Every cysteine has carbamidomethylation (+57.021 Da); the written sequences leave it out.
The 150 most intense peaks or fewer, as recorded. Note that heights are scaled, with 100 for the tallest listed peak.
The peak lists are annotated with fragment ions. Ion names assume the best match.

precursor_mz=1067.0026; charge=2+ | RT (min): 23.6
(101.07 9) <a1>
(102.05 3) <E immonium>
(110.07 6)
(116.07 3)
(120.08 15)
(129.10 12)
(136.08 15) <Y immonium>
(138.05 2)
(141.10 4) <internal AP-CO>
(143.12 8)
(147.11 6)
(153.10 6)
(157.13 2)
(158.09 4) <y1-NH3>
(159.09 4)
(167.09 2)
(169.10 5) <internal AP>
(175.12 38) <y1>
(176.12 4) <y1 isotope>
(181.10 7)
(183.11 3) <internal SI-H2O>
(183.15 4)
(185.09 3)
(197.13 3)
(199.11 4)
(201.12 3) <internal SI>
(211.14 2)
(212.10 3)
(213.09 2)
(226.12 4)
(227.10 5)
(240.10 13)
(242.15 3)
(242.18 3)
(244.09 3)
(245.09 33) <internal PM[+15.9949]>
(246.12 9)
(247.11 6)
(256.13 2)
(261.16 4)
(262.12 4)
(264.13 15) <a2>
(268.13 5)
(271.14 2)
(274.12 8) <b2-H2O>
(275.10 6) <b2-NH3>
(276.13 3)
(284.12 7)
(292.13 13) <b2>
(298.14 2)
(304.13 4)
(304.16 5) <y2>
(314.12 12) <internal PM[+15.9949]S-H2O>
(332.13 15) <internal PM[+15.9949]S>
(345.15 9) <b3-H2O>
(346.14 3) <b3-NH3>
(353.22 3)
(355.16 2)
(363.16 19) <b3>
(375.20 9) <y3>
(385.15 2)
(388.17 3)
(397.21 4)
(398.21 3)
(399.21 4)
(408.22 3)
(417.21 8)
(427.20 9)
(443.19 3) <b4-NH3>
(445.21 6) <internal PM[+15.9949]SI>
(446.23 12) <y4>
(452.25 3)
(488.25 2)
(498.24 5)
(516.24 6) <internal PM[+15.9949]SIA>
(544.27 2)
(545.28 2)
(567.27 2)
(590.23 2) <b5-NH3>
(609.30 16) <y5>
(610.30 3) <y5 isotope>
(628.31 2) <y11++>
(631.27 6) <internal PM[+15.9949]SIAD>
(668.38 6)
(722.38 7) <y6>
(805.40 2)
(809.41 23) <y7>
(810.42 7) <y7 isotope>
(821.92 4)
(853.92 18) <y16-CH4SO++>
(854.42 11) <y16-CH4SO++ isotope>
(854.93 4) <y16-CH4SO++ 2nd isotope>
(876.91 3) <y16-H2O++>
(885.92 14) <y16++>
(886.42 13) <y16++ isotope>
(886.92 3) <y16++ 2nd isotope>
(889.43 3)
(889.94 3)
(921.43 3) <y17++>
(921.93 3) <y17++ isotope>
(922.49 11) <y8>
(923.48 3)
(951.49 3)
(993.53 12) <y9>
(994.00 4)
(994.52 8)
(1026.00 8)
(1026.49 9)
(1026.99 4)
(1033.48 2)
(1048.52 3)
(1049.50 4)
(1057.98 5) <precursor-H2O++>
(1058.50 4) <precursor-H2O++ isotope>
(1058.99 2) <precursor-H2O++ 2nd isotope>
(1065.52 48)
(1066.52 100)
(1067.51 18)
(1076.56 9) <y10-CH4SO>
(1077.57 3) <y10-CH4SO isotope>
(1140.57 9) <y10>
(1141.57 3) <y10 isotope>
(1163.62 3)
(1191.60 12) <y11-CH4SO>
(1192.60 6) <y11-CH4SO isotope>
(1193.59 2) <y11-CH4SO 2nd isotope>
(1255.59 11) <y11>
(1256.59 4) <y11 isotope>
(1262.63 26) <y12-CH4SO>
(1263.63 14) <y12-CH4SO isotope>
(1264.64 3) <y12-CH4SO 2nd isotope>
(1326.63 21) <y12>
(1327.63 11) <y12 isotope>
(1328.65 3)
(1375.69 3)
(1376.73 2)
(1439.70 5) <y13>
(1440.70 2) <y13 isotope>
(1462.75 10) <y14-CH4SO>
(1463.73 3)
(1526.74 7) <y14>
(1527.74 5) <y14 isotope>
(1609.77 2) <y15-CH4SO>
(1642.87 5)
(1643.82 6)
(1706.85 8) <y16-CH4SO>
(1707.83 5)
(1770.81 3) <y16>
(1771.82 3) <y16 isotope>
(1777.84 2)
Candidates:
- QYAPM[+15.9949]SIADM[+15.9949]ALSLYAAER	0.99
Modifications: oxidation on M5 and oxidation on M10; Monoisotopic mass: 2131.9918 Da; Mass error: -0.6 ppm; Cleavages seen: 16 of 18; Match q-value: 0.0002

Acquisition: The digestion used trypsin. Data were collected with HCD fragmentation on Q Exactive HF.